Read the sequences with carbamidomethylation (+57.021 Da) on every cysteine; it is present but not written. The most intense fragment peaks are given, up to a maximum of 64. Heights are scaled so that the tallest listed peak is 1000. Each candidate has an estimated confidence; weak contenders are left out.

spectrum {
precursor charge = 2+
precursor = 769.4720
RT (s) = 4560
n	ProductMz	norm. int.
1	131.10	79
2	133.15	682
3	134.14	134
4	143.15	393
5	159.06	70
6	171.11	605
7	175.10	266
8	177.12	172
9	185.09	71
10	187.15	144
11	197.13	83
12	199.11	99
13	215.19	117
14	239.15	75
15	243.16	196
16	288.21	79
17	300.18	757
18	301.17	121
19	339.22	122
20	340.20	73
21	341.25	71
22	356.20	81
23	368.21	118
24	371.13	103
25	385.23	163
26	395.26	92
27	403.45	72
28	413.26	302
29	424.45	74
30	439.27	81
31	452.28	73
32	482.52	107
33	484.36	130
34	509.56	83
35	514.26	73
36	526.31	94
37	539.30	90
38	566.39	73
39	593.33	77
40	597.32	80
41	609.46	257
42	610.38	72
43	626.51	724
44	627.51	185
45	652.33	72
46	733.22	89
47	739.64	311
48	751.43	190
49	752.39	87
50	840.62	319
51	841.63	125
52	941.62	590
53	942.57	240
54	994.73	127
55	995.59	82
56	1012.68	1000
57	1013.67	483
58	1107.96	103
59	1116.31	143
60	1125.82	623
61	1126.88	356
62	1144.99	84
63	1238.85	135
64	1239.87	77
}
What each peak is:
- y_1, 175.10
- y_2, 288.21
- y_5, 626.51
- y_6, 739.64
- y_7, 840.62
- y_8, 941.62
- y_9, 1012.68
- y_10, 1125.82
- y_11, 1238.85
- b_2, 171.11
- b_3, 300.18
- b_4, 413.26
- b_5, 526.31
- b_6, 597.32
- y_5-NH3, 609.46
- y_9-H2O, 994.73
- b_4-H2O, 395.26
- a_2, 143.15
- a_4, 385.23
- y_5-NH3 iso1, 610.38
- y_5 iso1, 627.51
- y_7 iso1, 841.63
- y_8 iso1, 942.57
- y_9-H2O iso1, 995.59
- y_9 iso1, 1013.67
- y_10 iso1, 1126.88
- y_11 iso1, 1239.87
Top hit: GLEIIATTLPQLIR - 99%
PTMs: none
Calculated mass: 1536.9239 Da
Precursor mass error: +3.6 ppm
Backbone bonds with an ion: 10 of 13
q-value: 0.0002
From protein: Leucine-rich repeat protein (LRRP), putative (Tb11.01.4390, Q382S6)
Residues: 364-377
Species: Trypanosoma brucei

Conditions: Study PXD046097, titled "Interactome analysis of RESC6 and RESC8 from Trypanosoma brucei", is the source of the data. This one is from Trypanosoma brucei. Experimental condition: strain: procyclic form 29-13; material: mitochondrial extract; extract: streptavidin pulldown of biotinylated proteins; genotype: RESC8-TurboID, RESC14 RNAi. For digestion, trypsin was used. Precursors were fragmented using HCD; instrument: Orbitrap Fusion Lumos. Fragment masses are of low resolution, good to about 0.5 m/z.